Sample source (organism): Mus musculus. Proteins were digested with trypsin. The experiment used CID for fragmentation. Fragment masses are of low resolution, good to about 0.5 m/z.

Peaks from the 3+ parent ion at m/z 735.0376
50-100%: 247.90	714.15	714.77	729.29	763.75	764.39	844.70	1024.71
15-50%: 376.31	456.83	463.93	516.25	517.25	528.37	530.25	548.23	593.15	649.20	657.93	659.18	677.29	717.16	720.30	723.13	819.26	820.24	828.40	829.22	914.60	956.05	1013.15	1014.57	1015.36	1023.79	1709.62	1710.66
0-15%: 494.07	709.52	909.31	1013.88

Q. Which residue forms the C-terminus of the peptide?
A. Residue: arginine (R).

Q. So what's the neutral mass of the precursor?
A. First m/z − 1.00728, then × 3: 2202.091 Da.

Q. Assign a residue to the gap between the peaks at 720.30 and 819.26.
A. Taking the difference yields 98.96, in agreement with valine (V), residue mass 99.07.

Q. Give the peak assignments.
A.
y3^2 247.90
y7^2 463.93
y3 494.07
b3 516.25
b3 iso1 517.25
y8^2 528.37
y9^2 593.15
y10^2 649.20
b5 720.30
p-H2O^3 729.29
b6 819.26
y14^2 844.70
y7-NH3 909.31
b16^2 1015.36
b14 1709.62

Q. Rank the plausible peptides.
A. [+229.1629]-NGDGFVSLEEFLGDYRR, probability 99%

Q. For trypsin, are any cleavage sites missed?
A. 1: after R16.

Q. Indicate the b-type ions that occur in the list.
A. b3, b5, b6, b14 and b16.

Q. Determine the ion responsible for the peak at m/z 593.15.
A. The peak at m/z 593.15 is y9^2: the last 9 residues (EEFLGDYRR), charge 2+.

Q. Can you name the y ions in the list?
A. y3, y7, y8, y9, y10 and y14.